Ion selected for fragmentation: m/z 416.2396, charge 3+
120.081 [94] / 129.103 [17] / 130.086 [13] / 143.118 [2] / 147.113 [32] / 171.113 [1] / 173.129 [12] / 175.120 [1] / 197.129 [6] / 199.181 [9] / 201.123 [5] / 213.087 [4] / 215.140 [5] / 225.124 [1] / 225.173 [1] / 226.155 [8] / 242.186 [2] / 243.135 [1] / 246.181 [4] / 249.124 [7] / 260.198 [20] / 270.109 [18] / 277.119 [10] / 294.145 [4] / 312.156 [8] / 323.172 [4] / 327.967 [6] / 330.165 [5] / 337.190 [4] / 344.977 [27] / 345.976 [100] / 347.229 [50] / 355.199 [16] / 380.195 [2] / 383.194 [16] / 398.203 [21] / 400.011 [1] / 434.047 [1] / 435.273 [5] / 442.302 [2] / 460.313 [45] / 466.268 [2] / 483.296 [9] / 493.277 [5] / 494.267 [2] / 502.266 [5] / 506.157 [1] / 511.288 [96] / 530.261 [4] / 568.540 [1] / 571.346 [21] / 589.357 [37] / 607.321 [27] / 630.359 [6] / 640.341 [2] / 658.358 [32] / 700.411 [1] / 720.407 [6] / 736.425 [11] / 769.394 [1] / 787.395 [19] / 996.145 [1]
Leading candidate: KPDGLFEISLK (99%)
Chemical formula: C58H95N13O17; Intensity explained: 74%; Source protein: Ubiquitin-like protein 4A (LOC113502275, A0A7E5WFU9); Protein's organism: Trichoplusia ni; Measured neutral mass: 1245.697 Da; Residues the ladder does not order: K1-P2, D3-G4
Fragment annotation: 511.29 b5, 120.08 imm. F, 347.23 y3, 460.31 y4, 589.36 y5, 658.36 b6, 147.11 y1, 398.20 b4, 571.35 y5-H2O, 260.20 y2, 787.40 b7, 270.11 int. PDG, 129.10 y1-H2O, 383.19 int. PDGL, 130.09 y1-NH3, 173.13 int. IS-CO, 736.43 y6, 277.12 int. FE, 483.30 a5, 226.16 b2, 312.16 int. EIS-H2O, 249.12 int. FE-CO, 630.36 a6, 201.12 int. IS, 215.14 int. EI-CO, 493.28 b5-H2O, 330.17 int. EIS, 323.17 b3-H2O, 213.09 int. PD, 530.26 int. PDGLF, 380.20 b4-H2O, 640.34 b6-H2O, 442.30 y4-H2O, 242.19 y2-H2O, 143.12 int. GL-CO, 243.14 int. EI, 171.11 int. GL, 769.39 b7-H2O, 225.12 int. EI-H2O

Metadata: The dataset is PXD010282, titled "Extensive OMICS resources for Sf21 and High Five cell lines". The study's record names Spodoptera frugiperda and Trichoplusia ni. The sample: strain: High Five; material: cells; extract: tryptic peptides, high pH reversed-phase prefractionated; method: MaxQuant Andromeda peak list, HCD FTMS. Protease for the digest: trypsin. Processing: isotope clusters collapsed and converted to charge 1; other peaks left as measured.